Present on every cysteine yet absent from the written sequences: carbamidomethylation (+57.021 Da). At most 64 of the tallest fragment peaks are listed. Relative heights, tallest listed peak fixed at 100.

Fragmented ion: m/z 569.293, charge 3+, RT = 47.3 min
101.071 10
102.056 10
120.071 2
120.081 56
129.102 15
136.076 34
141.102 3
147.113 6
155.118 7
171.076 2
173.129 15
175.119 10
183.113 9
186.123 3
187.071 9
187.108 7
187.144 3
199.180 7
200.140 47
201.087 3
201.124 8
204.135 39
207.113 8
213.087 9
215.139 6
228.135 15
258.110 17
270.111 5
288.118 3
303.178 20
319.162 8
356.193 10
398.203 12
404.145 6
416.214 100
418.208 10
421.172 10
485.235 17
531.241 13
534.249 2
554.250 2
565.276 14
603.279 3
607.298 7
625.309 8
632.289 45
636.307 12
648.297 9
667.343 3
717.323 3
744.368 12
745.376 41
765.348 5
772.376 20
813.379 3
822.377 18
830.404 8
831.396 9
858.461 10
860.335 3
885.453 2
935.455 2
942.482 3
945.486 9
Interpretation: NIQEYLSILTDPDGK (very high, 99%)
Share of listed intensity explained: 67%
Bonds covered: 13 of 14
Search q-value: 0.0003
Ions assigned: immonium Q at 101.071, immonium E at 102.056, y_1-H2O+ at 129.102, immonium Y at 136.076, y_1+ at 147.113, internal LS-CO at 173.129, internal LS-H2O at 183.113, y_2-H2O+ at 186.123, y_2-NH3+ at 187.108, internal LT-CO at 187.144, a_2+ at 200.140, internal LS at 201.124, y_2+ at 204.135, internal DP at 213.087, internal LT at 215.139, b_2+ at 228.135, internal QE at 258.110, internal PDG at 270.111, y_3+ at 319.162, b_3+ at 356.193, y_4-H2O+ at 398.203, y_4+ at 416.214, internal QEY at 421.172, b_4+ at 485.235, y_5+ at 531.241, y_6+ at 632.289, b_5+ at 648.297, y_7+ at 745.376, b_7-H2O+ at 830.404, b_7-NH3+ at 831.396, y_8+ at 858.461, y_9+ at 945.486

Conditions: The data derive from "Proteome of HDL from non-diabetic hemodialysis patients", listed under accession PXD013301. Sample organism: Homo sapiens. Sample details: material: HDL from plasma; clinical group: hemodialysis, non-diabetic. Proteins were digested with trypsin. Spectra from Q Exactive.